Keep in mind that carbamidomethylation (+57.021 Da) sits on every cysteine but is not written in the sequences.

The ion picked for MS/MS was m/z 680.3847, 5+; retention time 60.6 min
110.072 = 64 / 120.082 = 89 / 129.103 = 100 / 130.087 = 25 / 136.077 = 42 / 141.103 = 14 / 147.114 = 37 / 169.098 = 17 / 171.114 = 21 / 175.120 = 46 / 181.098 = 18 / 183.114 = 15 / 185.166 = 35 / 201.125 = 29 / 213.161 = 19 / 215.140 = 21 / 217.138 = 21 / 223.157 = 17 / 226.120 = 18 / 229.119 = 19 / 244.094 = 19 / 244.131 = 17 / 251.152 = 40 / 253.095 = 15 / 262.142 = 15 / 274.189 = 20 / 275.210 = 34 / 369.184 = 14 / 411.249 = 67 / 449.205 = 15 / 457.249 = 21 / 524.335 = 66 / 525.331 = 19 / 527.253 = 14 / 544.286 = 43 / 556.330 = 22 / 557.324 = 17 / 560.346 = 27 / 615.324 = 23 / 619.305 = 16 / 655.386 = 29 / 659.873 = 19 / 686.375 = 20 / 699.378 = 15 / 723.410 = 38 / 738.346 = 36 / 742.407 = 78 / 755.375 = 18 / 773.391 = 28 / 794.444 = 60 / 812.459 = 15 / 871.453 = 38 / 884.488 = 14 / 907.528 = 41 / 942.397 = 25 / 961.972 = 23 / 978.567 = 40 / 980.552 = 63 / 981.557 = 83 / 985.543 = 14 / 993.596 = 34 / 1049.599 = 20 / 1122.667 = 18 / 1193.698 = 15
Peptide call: QATKDAGTIAGLNVLRIINEPTAAAIAYGLDKK as its M+1 isotope
Match confidence: 0.50
Other candidates: QATKDAGTIAGLN(+0.98)VLRIINEPTAAAIAYGLDKK, 0.20; QATKDAGTIAGLNVLRIIN(+0.98)EPTAAAIAYGLDKK, 0.20
Protein match: Heat shock cognate 71 kDa protein (HSPA8, P11142)
Annotation under the best match:
110.072 = 64 <unknown> / 120.082 = 89 <unknown> / 129.103 = 100 <y1-H2O> / 130.087 = 25 <y1-NH3> / 136.077 = 42 <imm Y> / 141.103 = 14 <unknown> / 147.114 = 37 <y1> / 169.098 = 17 <unknown> / 171.114 = 21 <unknown> / 175.120 = 46 <unknown> / 181.098 = 18 <unknown> / 183.114 = 15 <unknown> / 185.166 = 35 <unknown> / 201.125 = 29 <unknown> / 213.161 = 19 <unknown> / 215.140 = 21 <unknown> / 217.138 = 21 <unknown> / 223.157 = 17 <unknown> / 226.120 = 18 <int TAA-H2O> / 229.119 = 19 <unknown> / 244.094 = 19 <int DAG> / 244.131 = 17 <int TAA> / 251.152 = 40 <unknown> / 253.095 = 15 <unknown> / 262.142 = 15 <unknown> / 274.189 = 20 <unknown> / 275.210 = 34 <y2> / 369.184 = 14 <unknown> / 411.249 = 67 <unknown> / 449.205 = 15 <int YGLD> / 457.249 = 21 <unknown> / 524.335 = 66 <unknown> / 525.331 = 19 <unknown> / 527.253 = 14 <b5-NH3> / 544.286 = 43 <b5> / 556.330 = 22 <unknown> / 557.324 = 17 <unknown> / 560.346 = 27 <y5> / 615.324 = 23 <b6> / 619.305 = 16 <unknown> / 655.386 = 29 <unknown> / 659.873 = 19 <y13++> / 686.375 = 20 <unknown> / 699.378 = 15 <unknown> / 723.410 = 38 <y6> / 738.346 = 36 <unknown> / 742.407 = 78 <unknown> / 755.375 = 18 <b8-H2O> / 773.391 = 28 <b8> / 794.444 = 60 <y7> / 812.459 = 15 <unknown> / 871.453 = 38 <unknown> / 884.488 = 14 <unknown> / 907.528 = 41 <y8> / 942.397 = 25 <unknown> / 961.972 = 23 <unknown> / 978.567 = 40 <y9> / 980.552 = 63 <unknown> / 981.557 = 83 <unknown> / 985.543 = 14 <unknown> / 993.596 = 34 <unknown> / 1049.599 = 20 <y10> / 1122.667 = 18 <unknown> / 1193.698 = 15 <unknown>

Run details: Organism of origin: Homo sapiens. The enzyme used for digestion was trypsin. The technique used to fragment the peptides was HCD.